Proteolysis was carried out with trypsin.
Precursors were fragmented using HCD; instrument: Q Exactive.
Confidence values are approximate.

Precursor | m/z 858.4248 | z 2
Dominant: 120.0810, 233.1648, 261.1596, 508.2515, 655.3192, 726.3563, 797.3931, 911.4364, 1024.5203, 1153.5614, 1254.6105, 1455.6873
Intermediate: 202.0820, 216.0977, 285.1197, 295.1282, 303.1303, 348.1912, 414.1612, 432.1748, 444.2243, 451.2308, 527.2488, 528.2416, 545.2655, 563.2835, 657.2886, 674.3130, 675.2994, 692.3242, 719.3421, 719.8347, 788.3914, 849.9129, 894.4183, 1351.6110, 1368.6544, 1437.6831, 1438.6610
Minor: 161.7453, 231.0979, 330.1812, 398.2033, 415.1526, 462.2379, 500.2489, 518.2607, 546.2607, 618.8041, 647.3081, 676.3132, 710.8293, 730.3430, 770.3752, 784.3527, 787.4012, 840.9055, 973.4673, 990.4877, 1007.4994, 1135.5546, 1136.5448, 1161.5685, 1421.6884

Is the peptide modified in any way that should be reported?
None.

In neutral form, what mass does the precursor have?
1714.835 Da, where the mass equals 2 times (m/z − 1.00728).

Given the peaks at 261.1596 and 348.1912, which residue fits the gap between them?
The difference is 87.0316, which corresponds to serine (S), residue mass 87.0320.

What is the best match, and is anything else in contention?
FLSNTELNAAFGRFE - 99%

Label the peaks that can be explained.
| m/z | ion |
|---|---|
| 295.13 | y2 |
| 451.23 | y3 |
| 508.25 | y4 |
| 655.32 | y5 |
| 726.36 | y6 |
| 797.39 | y7 |
| 911.44 | y8 |
| 1024.52 | y9 |
| 1153.56 | y10 |
| 1254.61 | y11 |
| 1368.65 | y12 |
| 1455.69 | y13 |
| 261.16 | b2 |
| 348.19 | b3 |
| 462.24 | b4 |
| 563.28 | b5 |
| 692.32 | b6 |
| 990.49 | b9 |
| 894.42 | y8-NH3 |
| 1007.50 | y9-NH3 |
| 1135.55 | y10-H2O |
| 1136.54 | y10-NH3 |
| 618.80 | y11-H2O²⁺ |
| 676.31 | y12-NH3²⁺ |
| 1437.68 | y13-H2O |
| 1438.66 | y13-NH3 |
| 719.34 | y13-H2O²⁺ |
| 719.83 | y13-NH3²⁺ |
| 330.18 | b3-H2O |
| 444.22 | b4-H2O |
| 546.26 | b5-NH3 |
| 674.31 | b6-H2O |
| 675.30 | b6-NH3 |
| 787.40 | b7-H2O |
| 973.47 | b9-NH3 |
| 233.16 | a2 |
| 849.91 | p-NH3²⁺ |
| 202.08 | SN internal |
| 216.10 | NT internal |
| 231.10 | TE internal |
| 285.12 | SNT-H2O internal |
| 303.13 | SNT internal |
| 432.17 | SNTE internal |
| 120.08 | imm. F |